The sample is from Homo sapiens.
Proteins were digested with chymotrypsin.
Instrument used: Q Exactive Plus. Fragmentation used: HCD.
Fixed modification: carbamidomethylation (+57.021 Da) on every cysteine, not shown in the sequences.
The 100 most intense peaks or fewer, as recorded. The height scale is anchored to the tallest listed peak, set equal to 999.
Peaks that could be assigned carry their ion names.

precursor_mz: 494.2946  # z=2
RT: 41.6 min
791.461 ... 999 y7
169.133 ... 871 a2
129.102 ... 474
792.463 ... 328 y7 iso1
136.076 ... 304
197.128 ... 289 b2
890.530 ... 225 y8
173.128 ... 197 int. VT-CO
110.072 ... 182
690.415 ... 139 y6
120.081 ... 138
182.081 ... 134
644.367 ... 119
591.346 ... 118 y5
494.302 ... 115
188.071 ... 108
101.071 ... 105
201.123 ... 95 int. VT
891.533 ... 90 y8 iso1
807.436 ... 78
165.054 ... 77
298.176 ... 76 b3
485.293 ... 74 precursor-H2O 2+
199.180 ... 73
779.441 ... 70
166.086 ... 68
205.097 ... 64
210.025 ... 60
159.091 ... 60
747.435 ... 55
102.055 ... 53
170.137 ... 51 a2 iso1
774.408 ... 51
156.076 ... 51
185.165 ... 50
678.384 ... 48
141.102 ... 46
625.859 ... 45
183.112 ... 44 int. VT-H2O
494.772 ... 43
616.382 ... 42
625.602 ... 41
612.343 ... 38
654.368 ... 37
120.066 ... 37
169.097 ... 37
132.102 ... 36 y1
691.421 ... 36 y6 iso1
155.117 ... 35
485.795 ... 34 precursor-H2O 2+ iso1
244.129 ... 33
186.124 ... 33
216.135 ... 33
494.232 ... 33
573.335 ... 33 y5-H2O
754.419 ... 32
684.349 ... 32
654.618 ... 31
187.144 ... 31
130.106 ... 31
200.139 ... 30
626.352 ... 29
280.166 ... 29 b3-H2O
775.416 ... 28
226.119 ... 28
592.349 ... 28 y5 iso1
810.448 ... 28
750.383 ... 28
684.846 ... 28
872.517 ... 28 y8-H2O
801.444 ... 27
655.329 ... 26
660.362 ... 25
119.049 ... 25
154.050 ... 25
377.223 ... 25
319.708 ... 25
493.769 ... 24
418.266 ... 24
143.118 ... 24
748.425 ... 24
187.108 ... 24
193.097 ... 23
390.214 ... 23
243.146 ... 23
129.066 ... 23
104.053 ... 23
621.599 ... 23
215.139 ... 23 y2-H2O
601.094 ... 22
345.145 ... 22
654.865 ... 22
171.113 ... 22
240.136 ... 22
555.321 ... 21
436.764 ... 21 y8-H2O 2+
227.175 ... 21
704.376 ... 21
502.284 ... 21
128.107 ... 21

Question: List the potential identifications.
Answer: PVTVTRTTI (prob. 99%)

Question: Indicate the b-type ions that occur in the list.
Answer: b2 and b3.

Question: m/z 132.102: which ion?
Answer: m/z 132.102 corresponds to y1, i.e. the last residue (I), charge 1+.

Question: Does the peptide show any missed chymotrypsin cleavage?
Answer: None were missed.

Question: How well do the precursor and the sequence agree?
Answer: With a calculated m/z of 494.2953, the error comes to -1.4 ppm.